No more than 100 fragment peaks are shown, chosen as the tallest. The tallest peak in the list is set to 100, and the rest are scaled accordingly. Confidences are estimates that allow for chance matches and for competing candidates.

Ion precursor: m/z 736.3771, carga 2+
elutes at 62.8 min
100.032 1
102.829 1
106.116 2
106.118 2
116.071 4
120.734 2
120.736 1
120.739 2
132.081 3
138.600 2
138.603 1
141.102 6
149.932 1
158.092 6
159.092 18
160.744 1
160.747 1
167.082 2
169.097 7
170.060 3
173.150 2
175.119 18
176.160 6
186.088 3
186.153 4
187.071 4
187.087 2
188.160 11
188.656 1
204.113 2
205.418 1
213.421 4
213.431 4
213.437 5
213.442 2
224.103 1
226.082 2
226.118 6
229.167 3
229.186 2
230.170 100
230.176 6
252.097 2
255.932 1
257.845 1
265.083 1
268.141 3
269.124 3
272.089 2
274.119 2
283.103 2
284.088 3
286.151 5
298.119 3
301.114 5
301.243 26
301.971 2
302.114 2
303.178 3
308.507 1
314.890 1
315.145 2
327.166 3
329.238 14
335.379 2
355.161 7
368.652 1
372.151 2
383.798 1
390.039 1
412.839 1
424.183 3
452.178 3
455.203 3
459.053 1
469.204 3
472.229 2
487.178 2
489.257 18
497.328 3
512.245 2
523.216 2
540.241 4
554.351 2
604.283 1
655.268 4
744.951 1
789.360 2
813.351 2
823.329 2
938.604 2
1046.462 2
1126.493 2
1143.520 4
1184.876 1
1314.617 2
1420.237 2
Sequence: (tmt)-VPAGENADWQR (confident, 99%)
Modified residues: a TMT 6/10/11-plex tag on the N-terminus; Molecular formula: C61[13C]4H99N18[15N]O20; Error: -1.5 ppm; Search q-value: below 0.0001; From protein: Protein piwi (piwi, Q9VKM1); Protein positions: 450-460
Annotated peaks: y1-17 = 158.09, immonium W = 159.09, y1 = 175.12, int PAG = 226.12, intact tag = 230.17, int GEN-18 = 283.10, y2-17 = 286.15, int GEN = 301.11, a1 = 301.24, y2 = 303.18, b1 = 329.24, int PAGE = 355.16, int AGEN = 372.15, int PAGEN = 469.20, y3-17 = 472.23, y3 = 489.26, b3 = 497.33, int PAGENA = 540.24, b4 = 554.35, y4 = 604.28, y6 = 789.36, y9 = 1046.46, y10-17 = 1126.49, y10 = 1143.52

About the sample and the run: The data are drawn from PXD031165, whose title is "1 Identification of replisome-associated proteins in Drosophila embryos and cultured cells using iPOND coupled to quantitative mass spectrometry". In terms of species, the sample is from Drosophila melanogaster. Sample conditions: material: whole embryos; time: 3-5 h after egg laying (post-MZT); extract: iPOND streptavidin pull-down of EdU-labelled nascent chromatin; multiplexed conditions: EdU pulse and thymidine chase replicates. enzyme=trypsin. Fragmentation technique: HCD.